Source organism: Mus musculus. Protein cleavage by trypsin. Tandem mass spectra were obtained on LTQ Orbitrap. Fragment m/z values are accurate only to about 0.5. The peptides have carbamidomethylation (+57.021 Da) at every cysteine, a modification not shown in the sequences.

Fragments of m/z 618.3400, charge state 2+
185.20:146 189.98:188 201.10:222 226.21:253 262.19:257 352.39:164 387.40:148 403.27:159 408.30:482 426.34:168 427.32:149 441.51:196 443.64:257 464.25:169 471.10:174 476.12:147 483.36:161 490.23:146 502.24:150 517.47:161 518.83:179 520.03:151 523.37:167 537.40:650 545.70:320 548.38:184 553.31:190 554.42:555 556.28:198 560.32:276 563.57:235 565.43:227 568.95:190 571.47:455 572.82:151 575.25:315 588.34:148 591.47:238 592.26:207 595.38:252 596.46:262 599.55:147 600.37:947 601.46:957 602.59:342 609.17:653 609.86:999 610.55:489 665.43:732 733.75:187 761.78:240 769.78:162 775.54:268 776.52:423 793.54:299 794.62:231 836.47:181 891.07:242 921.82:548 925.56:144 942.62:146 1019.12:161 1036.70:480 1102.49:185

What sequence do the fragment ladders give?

For precursor m/z 618.3400 and charge 2+: neutral mass 1234.665 Da.

Series: y; read from: C-terminus; start: water plus a proton (19.018):
y? 408.30: +389.28 = an unassigned stretch
y? 537.40: +129.10 = E
y? 665.43: +128.03 = K/Q
y? 793.54: +128.11 = K/Q
y? 921.82: +128.28 = K/Q
Final y -> MH+: 313.85 = perhaps K/Q + W (order unknown)

b series, read from the N-terminus, starting from a proton (1.007):
b2 201.10: +200.09 = perhaps A + E, or L/I + S, or T + V (order unknown)
b? 571.47: +370.37 = an unassigned stretch
b? 942.62: +371.15 = an unassigned stretch
From the last b ion to the whole peptide (MH+, less water): 275.04 = perhaps C(+57.02) + D, or F + K/Q, or K/Q + M(+15.99) (order unknown)

Joining the ladders at b 201.10 and y 921.82: 113.76 = N
Joining the ladders at b 942.62 and y 408.30: 114.24 = N

These steps get as far as [200.09]N(K/Q)(K/Q)(K/Q)EN[275.04], leaving the gaps open.

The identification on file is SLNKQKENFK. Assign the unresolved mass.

200.09: SL, 200.116 by calculation
275.04: FK, 275.163 by calculation
Its calculated mass is 1234.667 Da, and the precursor gives 1234.665.

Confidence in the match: very high
Annotated peaks: 665.43 -> y_5; 609.17 -> parent-H2O^2; 537.40 -> y_4; 554.42 -> b_5-NH3; 921.82 -> y_7; 408.30 -> y_3; 571.47 -> b_5; 776.52 -> y_6-NH3; 545.70 -> b_9^2; 575.25 -> y_9^2; 793.54 -> y_6; 775.54 -> y_6-H2O; 201.10 -> b_2; 426.34 -> b_4-NH3; 942.62 -> b_8; 925.56 -> b_8-NH3